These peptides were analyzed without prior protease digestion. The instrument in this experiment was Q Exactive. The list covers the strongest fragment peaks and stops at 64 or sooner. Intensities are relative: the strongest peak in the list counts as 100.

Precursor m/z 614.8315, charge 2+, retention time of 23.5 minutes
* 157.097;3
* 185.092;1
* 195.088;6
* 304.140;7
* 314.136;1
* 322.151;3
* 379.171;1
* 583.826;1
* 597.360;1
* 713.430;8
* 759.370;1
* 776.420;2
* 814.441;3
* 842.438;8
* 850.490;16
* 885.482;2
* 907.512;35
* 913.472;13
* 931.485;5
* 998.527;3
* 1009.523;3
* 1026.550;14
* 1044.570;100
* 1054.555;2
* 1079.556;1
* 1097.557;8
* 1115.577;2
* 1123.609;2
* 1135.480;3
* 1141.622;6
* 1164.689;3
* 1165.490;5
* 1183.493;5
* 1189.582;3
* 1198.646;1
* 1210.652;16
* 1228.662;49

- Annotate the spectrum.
  1044.570 [y10]; 1228.662 [precursor]; 907.512 [y9]; 850.490 [y8]; 1097.557 [b11]; 713.430 [y7]; 304.140 [b3-H2O]; 1141.622 [y11]; 195.088 [internal-HG]; 322.151 [b3]; 157.097 [a2]; 1123.609 [y11-H2O]; 1079.556 [b11-H2O]; 185.092 [b2]; 379.171 [b4]; 759.370 [b7]

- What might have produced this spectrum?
  SPHGHSRGPLAL
Estimated confidence: secure, 99%

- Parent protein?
  ATP-binding cassette sub-family C member 10 (ABCC10, Q5T3U5), residues 125 to 136.

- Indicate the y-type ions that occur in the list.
  y7, y8, y9, y10 and y11.

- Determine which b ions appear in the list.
  b2, b3, b4, b7 and b11.